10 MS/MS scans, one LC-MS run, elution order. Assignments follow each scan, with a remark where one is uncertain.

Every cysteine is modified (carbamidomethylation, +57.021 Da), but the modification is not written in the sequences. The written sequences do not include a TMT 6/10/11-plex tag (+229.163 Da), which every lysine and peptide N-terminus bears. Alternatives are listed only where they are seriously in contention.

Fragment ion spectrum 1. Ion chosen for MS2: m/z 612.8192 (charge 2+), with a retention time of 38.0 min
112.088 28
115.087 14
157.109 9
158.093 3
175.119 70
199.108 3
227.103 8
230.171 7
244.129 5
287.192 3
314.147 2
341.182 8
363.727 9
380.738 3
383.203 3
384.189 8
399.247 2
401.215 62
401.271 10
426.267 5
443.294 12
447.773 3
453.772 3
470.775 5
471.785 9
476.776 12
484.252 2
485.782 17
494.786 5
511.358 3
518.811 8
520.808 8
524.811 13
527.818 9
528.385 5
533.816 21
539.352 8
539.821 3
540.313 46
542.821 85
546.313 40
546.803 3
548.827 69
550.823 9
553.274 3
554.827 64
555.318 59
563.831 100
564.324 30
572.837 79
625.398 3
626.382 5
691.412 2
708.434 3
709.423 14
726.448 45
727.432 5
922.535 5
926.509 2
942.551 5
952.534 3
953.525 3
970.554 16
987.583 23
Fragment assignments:
563.831: parent-H3PO4++
175.119: y_1
401.215: y_3
726.448: b_5-H3PO4
112.088: immonium R-NH3
443.294: b_2
476.776: b_7-H3PO4++
157.109: y_1-H2O
363.727: b_5-H3PO4++
539.352: b_3-NH3
384.189: y_3-NH3
230.171: intact tag
426.267: b_2-NH3
528.385: a_3
626.382: b_4-NH3
383.203: y_3-H2O
158.093: y_1-NH3
625.398: b_4-H2O
952.534: b_7-H3PO4
287.192: b_1
484.252: y_4-H3PO4
Match: GRIST(+79.97)PER
Assignment confidence: 0.99
Alternative assignments: none
Modified residues: phosphorylation on T5 | Precursor mass error: +1.0 ppm | Precursor neutral mass: 1223.624 Da | Stretches of unproven order: I3-T5, P6-E7

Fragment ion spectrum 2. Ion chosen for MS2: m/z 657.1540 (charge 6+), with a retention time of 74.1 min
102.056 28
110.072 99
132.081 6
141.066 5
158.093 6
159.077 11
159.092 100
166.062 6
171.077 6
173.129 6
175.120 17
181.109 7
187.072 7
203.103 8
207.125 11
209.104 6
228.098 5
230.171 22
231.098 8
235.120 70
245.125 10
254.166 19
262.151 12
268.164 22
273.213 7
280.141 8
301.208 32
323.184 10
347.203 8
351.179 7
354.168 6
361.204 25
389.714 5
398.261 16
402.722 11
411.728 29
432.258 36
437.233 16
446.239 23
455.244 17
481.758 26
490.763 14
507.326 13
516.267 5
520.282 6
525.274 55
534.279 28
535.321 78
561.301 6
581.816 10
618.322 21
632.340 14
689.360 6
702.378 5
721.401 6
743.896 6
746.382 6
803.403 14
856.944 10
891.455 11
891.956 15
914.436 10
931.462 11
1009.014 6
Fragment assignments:
159.092: immonium W
110.072: immonium H
535.321: b_3
235.120: int PH
525.274: b_8-H3PO4++
432.258: y_4
301.208: b_1
411.728: b_5++
102.056: immonium E
481.758: b_7-H2O++
361.204: b_4++
446.239: b_6-H2O++
230.171: intact tag
268.164: b_3++
618.322: y_6
455.244: b_6++
175.120: y_1
398.261: b_2
490.763: b_7++
632.340: b_10-H3PO4++
803.403: y_9
507.326: a_3
262.151: y_2
402.722: b_5-H2O++
931.462: y_10
207.125: int PH-CO
159.077: int SA
914.436: y_10-NH3
581.816: b_9-H3PO4++
245.125: y_2-NH3
280.141: int AAH
203.103: int TE-CO
231.098: int TE
351.179: int AAAH
181.109: int AH-CO
187.072: int GE
273.213: a_1
209.104: int AH
158.093: y_1-NH3
746.382: y_8
721.401: b_4
689.360: y_7
561.301: y_5
702.378: y_12++
141.066: int SA-H2O
Match: APHWTSAS(+79.97)LTEAAAHPHSPEM(+15.99)KDQGGAGEGLSR
Assignment confidence: 0.45
Alternative assignments: APHWTS(+79.97)ASLTEAAAHPHSPEM(+15.99)KDQGGAGEGLSR (confidence 0.20); APHWT(+79.97)SASLTEAAAHPHSPEM(+15.99)KDQGGAGEGLSR (confidence 0.15); APHWTSASLT(+79.97)EAAAHPHSPEM(+15.99)KDQGGAGEGLSR (confidence 0.05)
These differ only in where the modification sits.
Precursor neutral mass: 3936.880 Da

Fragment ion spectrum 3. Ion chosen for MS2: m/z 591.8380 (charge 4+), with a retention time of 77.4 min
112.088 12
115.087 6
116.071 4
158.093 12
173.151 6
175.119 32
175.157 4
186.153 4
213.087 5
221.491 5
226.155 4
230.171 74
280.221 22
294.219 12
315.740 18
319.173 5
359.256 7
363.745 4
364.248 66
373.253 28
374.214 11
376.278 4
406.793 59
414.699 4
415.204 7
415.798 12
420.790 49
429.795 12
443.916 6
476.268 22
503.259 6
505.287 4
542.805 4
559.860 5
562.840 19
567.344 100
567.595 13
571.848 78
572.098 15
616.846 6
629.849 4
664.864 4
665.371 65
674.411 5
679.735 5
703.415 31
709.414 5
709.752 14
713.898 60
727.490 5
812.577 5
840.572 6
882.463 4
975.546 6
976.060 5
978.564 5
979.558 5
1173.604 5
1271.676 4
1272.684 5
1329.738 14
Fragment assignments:
567.344: parent-H3PO4++++
230.171: intact tag
364.248: b_3-H3PO4++
665.371: y_10++
713.898: y_11++
420.790: b_4-H3PO4++
175.119: y_1
476.268: y_11+++
1329.738: y_10
567.595: parent-H3PO4++++ iso1
294.219: b_1++
112.088: immonium R-NH3
158.093: y_1-NH3
374.214: y_3
840.572: b_4-H3PO4
503.259: y_4
616.846: y_9++
443.916: y_10+++
727.490: b_3-H3PO4
629.849: b_8-H2O++
Match: KAS(+79.97)LPPGSVKEEQAR
Assignment confidence: 0.99
Alternative assignments: none
Modified residues: phosphorylation on S3 | Precursor mass error: +2.0 ppm | Precursor neutral mass: 2363.323 Da | Stretches of unproven order: A2-L4, G7-E11, Q13-A14

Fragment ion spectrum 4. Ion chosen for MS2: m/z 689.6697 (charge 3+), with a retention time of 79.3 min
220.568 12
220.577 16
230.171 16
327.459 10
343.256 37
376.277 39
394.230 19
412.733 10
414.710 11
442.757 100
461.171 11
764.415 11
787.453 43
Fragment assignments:
442.757: y_6++
787.453: y_5
376.277: y_1
343.256: b_1
394.230: y_5++
230.171: intact tag
Match: LPS(+79.97)M(+15.99)GDQEPPGQEK
Assignment confidence: 0.90
Alternative assignments: none
Modified residues: phosphorylation on S3 and oxidation on M4 | Precursor mass error: +3.7 ppm | Precursor neutral mass: 2065.987 Da | Stretches of unproven order: P2-E8, P10-E13

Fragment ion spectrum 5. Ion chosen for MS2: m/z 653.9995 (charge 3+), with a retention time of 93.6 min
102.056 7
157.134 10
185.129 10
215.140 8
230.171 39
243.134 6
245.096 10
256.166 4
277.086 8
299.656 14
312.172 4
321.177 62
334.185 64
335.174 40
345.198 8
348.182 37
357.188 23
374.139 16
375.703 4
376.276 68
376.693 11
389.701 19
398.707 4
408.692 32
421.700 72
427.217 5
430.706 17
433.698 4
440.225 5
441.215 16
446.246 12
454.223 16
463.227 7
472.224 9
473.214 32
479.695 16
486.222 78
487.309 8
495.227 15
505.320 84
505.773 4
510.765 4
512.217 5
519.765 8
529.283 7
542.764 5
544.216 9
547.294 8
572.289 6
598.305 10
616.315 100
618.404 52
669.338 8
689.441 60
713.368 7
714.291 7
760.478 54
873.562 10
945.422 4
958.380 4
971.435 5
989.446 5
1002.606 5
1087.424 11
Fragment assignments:
616.315: b_4-H3PO4
505.320: y_2
376.276: y_1
689.441: y_4
760.478: y_5
618.404: y_3
230.171: intact tag
374.139: int PM(+15.99)E
446.246: b_2
1087.424: b_7
873.562: y_6
487.309: y_2-H2O
345.198: b_1
547.294: b_3
102.056: immonium E
713.368: b_5-H3PO4
714.291: b_4
529.283: b_3-H2O
989.446: b_7-H3PO4
1002.606: y_7
256.166: int LAA
958.380: b_6
Match: DTTS(+79.97)PM(+15.99)ELAALEK
Assignment confidence: 0.95
Alternative assignments: none
Modified residues: phosphorylation on S4 and oxidation on M6 | Precursor mass error: +4.5 ppm | Precursor neutral mass: 1958.977 Da | Stretches of unproven order: P5-M6

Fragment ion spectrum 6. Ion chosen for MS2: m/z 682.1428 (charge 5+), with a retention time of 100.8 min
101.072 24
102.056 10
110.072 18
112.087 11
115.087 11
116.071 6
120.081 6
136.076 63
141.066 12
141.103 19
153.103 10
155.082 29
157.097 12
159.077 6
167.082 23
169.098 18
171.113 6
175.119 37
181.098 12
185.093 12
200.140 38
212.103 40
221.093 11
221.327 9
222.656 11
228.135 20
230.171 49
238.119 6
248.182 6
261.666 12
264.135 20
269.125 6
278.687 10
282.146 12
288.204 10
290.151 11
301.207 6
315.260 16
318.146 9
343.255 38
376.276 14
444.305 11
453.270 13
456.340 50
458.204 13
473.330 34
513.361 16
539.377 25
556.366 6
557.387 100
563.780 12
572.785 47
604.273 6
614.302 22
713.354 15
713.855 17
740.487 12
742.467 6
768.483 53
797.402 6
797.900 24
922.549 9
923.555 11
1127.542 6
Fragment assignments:
557.387: b_3
136.076: immonium Y
768.483: b_5
456.340: b_2
230.171: intact tag
572.785: y_9++
212.103: int PN
200.140: int QV-CO
343.255: b_1
175.119: y_1
155.082: int PG
539.377: b_3-H2O
101.072: immonium Q
167.082: int SP-H2O
614.302: y_10-H3PO4++
228.135: int QV
141.103: int PA-CO
169.098: int PA
713.855: y_12-H3PO4++ iso1
315.260: a_1
713.354: y_12-H3PO4++
141.066: int GT-H2O
185.093: int SP
157.097: int VG
740.487: a_5
563.780: y_9-H2O++
444.305: y_3
221.093: int GY
112.087: immonium R-NH3
222.656: y_3++
102.056: immonium E
318.146: int PGY
922.549: b_7
159.077: int GT
797.402: y_14-H3PO4++
1127.542: y_9-NH3
269.125: int NPG
604.273: int PGYGTQ
Match: LLTPNPGYGTQVGTSPAPTT(+79.97)PTEEEDLRR
Assignment confidence: 0.85
Alternative assignments: other (confidence 0.15)
Modified residues: phosphorylation on T20 | Precursor mass error: +3.5 ppm | Precursor neutral mass: 3405.678 Da | Stretches of unproven order: P4-N5, P6-G7, Y8-T20, P21-D26, L27-R28

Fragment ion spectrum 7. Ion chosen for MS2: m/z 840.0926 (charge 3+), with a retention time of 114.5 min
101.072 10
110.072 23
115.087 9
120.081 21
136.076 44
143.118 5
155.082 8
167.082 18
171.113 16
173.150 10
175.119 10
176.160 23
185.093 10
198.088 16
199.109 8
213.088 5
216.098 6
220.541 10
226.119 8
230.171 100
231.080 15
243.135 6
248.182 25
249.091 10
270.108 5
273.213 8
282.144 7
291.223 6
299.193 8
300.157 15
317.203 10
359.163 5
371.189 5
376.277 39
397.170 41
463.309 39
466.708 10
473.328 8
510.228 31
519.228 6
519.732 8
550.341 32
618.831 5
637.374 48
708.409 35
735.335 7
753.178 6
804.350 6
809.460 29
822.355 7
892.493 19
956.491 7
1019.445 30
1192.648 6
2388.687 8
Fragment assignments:
230.171: intact tag
637.374: y_4
397.170: b_1
463.309: y_2
376.277: y_1
708.409: y_5
550.341: y_3
1019.445: b_8-H2O
809.460: y_6
892.493: y_7-CH4SO
300.157: int LEG
101.072: immonium Q
956.491: y_7
282.144: int PPS
735.335: b_5
822.355: b_6
804.350: b_6-H2O
Match: S(+79.97)PPSGSQSLLEGIM(+15.99)TASSSK
Assignment confidence: 0.65
Alternative assignments: SPPS(+79.97)GSQSLLEGIM(+15.99)TASSSK (confidence 0.30)
These differ only in where the modification sits.
Precursor neutral mass: 2517.256 Da

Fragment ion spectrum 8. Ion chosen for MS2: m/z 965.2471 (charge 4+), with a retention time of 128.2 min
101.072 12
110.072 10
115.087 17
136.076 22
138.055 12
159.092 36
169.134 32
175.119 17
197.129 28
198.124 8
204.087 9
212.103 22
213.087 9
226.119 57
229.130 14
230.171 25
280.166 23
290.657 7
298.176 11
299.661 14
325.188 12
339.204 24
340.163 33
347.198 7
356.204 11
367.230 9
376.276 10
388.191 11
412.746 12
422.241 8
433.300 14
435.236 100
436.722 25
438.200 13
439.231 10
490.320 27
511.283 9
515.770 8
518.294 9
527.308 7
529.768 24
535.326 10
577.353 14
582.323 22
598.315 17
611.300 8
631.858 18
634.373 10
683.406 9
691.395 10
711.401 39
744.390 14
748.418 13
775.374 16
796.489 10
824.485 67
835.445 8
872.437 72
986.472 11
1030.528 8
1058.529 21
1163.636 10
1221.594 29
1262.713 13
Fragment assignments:
435.236: y_3
872.437: y_7
824.485: b_6
226.119: int PQ
711.401: b_5
340.163: int PNQ
169.134: int VP-CO
197.129: int VP
436.722: y_7++
230.171: intact tag
339.204: int PQL
212.103: int PN
136.076: immonium Y
582.323: b_9++
631.858: b_10++
175.119: y_1
598.315: b_4
775.374: y_6
299.661: b_4++
1262.713: b_10
438.200: int PPQD
412.746: b_6++
325.188: int LPN
101.072: immonium Q
986.472: y_8
388.191: y_6++
356.204: b_5++
110.072: immonium H
1163.636: b_9
439.231: int PNQV
796.489: a_6
535.326: int PVPQL
511.283: b_3
518.294: b_8++
683.406: a_5
213.087: int PD
198.124: int PQ-CO
422.241: int PVPQ
347.198: b_5-H2O++
290.657: b_4-H2O++
Match: GSHSLLPNQVPVPQLPVQSATS(+79.97)PDLNPPQDPYR
Assignment confidence: 0.60
Alternative assignments: GSHSLLPNQVPVPQLPVQS(+79.97)ATSPDLNPPQDPYR (confidence 0.20); GSHSLLPNQVPVPQLPVQSAT(+79.97)SPDLNPPQDPYR (confidence 0.10)
These differ only in where the modification sits.
Precursor neutral mass: 3856.959 Da

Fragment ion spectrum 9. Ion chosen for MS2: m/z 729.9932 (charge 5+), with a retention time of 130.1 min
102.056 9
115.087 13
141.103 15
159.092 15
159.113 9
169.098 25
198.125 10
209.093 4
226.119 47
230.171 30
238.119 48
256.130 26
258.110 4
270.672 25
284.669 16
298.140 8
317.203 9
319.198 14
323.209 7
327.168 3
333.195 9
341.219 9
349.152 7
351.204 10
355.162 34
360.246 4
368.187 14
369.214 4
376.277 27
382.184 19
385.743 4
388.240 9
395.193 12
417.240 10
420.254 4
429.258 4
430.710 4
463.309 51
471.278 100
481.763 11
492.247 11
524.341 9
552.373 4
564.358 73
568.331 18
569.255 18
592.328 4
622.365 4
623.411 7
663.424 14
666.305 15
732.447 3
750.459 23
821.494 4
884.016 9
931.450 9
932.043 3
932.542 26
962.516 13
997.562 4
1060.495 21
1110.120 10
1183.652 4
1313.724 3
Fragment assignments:
471.278: b_3-H3PO4
564.358: y_3
463.309: y_2
238.119: int PAS-H2O
226.119: int PQ
355.162: int PQE
230.171: intact tag
376.277: y_1
932.542: y_13++
256.130: int PAS
169.098: int PA
750.459: y_5
1060.495: b_8
568.331: b_4-H3PO4
569.255: b_3
666.305: b_4
141.103: int PA-CO
159.092: immonium W
663.424: y_4
962.516: b_8-H3PO4
395.193: int PPAE
492.247: int PPPAE
198.125: int PQ-CO
388.240: b_2
317.203: b_1
102.056: immonium E
931.450: b_7
884.016: y_12++
298.140: int PAE
623.411: int PPKA
323.209: y_4-H2O++
552.373: int PPK
369.214: int PASL
258.110: int QE
821.494: y_6
360.246: a_2
732.447: y_5-H2O
Match: SAT(+79.97)PPPAEPASLPQEPPKAFSWASVTSK
Assignment confidence: 0.99
Alternative assignments: none
Modified residues: phosphorylation on T3 | Precursor mass error: +5.4 ppm | Precursor neutral mass: 3644.930 Da | Stretches of unproven order: P5-A7, P9-E15, P17-W22

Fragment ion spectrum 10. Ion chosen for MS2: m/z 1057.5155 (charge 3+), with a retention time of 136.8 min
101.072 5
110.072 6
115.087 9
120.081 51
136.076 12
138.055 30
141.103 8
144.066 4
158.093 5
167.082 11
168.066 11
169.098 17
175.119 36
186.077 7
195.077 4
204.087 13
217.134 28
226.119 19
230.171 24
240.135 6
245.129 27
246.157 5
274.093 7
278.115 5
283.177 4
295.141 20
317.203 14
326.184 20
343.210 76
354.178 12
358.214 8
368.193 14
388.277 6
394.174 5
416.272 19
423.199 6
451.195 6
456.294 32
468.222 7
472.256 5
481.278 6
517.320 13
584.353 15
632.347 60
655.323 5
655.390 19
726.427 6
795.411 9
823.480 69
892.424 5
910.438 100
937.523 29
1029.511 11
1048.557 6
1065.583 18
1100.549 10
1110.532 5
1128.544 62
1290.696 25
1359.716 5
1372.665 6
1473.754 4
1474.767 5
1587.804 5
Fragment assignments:
910.438: b_6
343.210: y_3
823.480: y_8
1128.544: b_8
632.347: b_4
120.081: immonium F
175.119: y_1
456.294: y_4
937.523: y_9
217.134: int PF-CO
245.129: int PF
1290.696: y_12
230.171: intact tag
326.184: y_3-NH3
416.272: b_2
655.390: y_6
226.119: int PQ
1065.583: y_10
169.098: int AP
584.353: y_5
317.203: b_1
368.193: int PAAQ
517.320: b_3
354.178: int PQQ
136.076: immonium Y
1100.549: a_8
795.411: b_5
358.214: int PFL
141.103: int AP-CO
468.222: int PQQN
388.277: a_2
1372.665: b_10
240.135: int PAA
481.278: int PAAQL
726.427: y_7
1048.557: y_10-NH3
892.424: b_6-H2O
1359.716: y_13-H3PO4
158.093: y_1-NH3
1587.804: y_15-H3PO4
1110.532: b_8-H2O
101.072: immonium Q
472.256: int PFLN
246.157: y_2
1474.767: y_14-H3PO4 iso1
1473.754: y_14-H3PO4
Match: SVTDYDFAPFLNNS(+79.97)PQQNPAAQLPAR
Assignment confidence: 0.99
Alternative assignments: none
Modified residues: phosphorylation on S14 | Precursor mass error: +5.5 ppm | Precursor neutral mass: 3169.525 Da | Stretches of unproven order: F7-A8, P9-F10, L11-S14, P15-Q16

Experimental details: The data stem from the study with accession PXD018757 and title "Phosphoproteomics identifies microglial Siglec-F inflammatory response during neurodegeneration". Sample origin: Mus musculus. Sample conditions: method: TMT labelled, phosphopeptide enrichment, LC-MS/MS. Proteolysis: trypsin. Peptide fragmentation: HCD.